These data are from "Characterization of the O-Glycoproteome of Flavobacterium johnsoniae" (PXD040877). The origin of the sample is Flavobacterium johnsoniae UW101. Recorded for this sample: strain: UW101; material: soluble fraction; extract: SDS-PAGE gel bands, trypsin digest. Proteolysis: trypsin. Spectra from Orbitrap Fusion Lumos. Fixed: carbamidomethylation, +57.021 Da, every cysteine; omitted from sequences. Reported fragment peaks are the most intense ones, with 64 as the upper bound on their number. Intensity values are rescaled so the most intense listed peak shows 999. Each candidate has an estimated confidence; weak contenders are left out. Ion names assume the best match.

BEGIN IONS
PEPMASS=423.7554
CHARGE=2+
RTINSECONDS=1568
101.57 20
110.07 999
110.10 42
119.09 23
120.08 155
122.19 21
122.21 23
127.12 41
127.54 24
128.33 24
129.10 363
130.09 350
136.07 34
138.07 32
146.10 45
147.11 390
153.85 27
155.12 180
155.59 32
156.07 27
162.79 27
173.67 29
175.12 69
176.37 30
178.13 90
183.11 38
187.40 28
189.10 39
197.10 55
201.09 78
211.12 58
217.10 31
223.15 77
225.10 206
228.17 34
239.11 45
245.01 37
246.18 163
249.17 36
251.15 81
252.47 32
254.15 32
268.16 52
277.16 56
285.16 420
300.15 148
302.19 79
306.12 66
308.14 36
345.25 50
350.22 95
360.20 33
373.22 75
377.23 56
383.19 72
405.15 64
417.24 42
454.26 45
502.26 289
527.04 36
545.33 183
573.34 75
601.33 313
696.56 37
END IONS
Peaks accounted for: 147.11 y1 | 246.18 y2 | 345.25 y3 | 545.33 y5 | 302.19 b2 | 373.22 b3 | 502.26 b4 | 601.33 b5 | 129.10 y1-H2O | 130.09 y1-NH3 | 228.17 y2-H2O | 285.16 b2-NH3 | 146.10 a1 | 573.34 a5 | 300.15 int AEV | 120.08 immonium F
Candidate peptides: {"[Delta:H(2)C(2)]-FKAEVVK": 0.90}
Mass error: -5.7 ppm
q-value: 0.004
From protein: 4Fe-4S ferredoxin, iron-sulfur binding domain protein (Fjoh_1635, A5FJF2)
Organism: Flavobacterium johnsoniae
Observed mass: 845.496 Da
Residues whose order the peaks leave open: F1-K2